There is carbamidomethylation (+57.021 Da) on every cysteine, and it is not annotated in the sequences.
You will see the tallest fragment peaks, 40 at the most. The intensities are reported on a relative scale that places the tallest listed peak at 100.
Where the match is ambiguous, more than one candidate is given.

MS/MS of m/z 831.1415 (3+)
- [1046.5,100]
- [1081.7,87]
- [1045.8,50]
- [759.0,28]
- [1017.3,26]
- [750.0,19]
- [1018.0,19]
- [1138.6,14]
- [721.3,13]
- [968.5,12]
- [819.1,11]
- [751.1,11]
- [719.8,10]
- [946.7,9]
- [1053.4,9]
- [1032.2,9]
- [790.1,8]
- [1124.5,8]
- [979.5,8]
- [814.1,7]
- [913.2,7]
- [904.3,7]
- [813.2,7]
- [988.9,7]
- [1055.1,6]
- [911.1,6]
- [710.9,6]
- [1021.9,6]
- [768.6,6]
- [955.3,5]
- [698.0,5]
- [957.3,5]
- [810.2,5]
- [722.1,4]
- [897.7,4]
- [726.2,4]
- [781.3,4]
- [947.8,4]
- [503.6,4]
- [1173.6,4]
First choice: DTLAGPWNAIAEKAPIGAVLTGVVK - 90%
Chemical formula: C114H187N29O33
Theoretical neutral mass: 2490.3846 Da
Mass error: +7.2 ppm
Cleavages seen: 7 of 24
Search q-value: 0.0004
From protein: SSU ribosomal protein S1P (C8U37_10772, A0A2T5ILJ9)
Position in protein: 280-304
Interpreted peaks:
- 1046.5: y21++
- 1081.7: y22++
- 1045.8: b21++
- 1018.0: y20++
- 1138.6: y23++
- 819.1: y17++
- 719.8: b14++
- 1053.4: y11+

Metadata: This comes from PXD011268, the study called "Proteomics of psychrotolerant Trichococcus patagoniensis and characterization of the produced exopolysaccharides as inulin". The material is from Trichococcus patagoniensis. The sample: strain: DSM 18806T; material: cells; treatment: growth at 0 °C; extract: French press lysate, in-gel tryptic digest; fraction: gel slice b. Peptides were produced with trypsin as the protease. Fragmentation by CID; spectra measured on LTQ Orbitrap. Fragment masses are of low resolution, good to about 0.5 m/z.